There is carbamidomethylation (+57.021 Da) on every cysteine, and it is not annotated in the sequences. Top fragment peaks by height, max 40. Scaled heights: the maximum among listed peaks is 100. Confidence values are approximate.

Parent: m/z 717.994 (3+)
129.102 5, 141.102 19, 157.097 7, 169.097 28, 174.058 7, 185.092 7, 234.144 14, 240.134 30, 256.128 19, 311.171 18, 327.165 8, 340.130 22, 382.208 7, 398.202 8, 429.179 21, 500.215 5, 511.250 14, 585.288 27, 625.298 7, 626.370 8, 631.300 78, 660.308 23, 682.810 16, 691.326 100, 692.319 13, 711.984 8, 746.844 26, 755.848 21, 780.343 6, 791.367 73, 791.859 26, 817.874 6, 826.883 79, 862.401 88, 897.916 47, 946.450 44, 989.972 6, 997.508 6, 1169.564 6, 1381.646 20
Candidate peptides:
1) (+42.01)-MSPAAAAEPDGDQQDRHVSK (near certain, 99%)
Modified residues: acetylation on the N-terminus; Molecular formula: C87H138N28O34S; Calculated monoisotopic mass: 2150.9651 Da; Bonds covered: 12 of 19; Source protein: Transmembrane protein 171 (TMEM171, Q8WVE6); Organism: Homo sapiens
Peak assignments:
| m/z | ion |
|---|---|
| 129.102 | y1-H2O |
| 141.102 | PA-CO internal |
| 157.097 | SP-CO internal |
| 169.097 | PA internal |
| 174.058 | b1 |
| 185.092 | SP internal |
| 234.144 | y2 |
| 240.134 | PAA internal |
| 256.128 | SPA internal |
| 311.171 | PAAA internal |
| 327.165 | SPAA internal |
| 340.130 | b3-H2O |
| 382.208 | PAAAA internal |
| 429.179 | b4 |
| 500.215 | b5 |
| 511.250 | PAAAAE internal |
| 585.288 | y10^2 |
| 626.370 | y5 |
| 631.300 | y18^3 |
| 660.308 | y19^3 |
| 682.810 | y12-NH3^2 |
| 691.326 | y12^2 |
| 711.984 | parent-H2O^3 |
| 746.844 | y13-H2O^2 |
| 755.848 | y13^2 |
| 791.367 | y14^2 |
| 817.874 | y15-H2O^2 |
| 826.883 | y15^2 |
| 862.401 | y16^2 |
| 897.916 | y17^2 |
| 946.450 | y18^2 |
| 989.972 | y19^2 |
| 997.508 | y8 |
| 1169.564 | y10 |
| 1381.646 | y12 |

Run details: The sample material stems from Homo sapiens. Protease: trypsin. Fragmentation: HCD.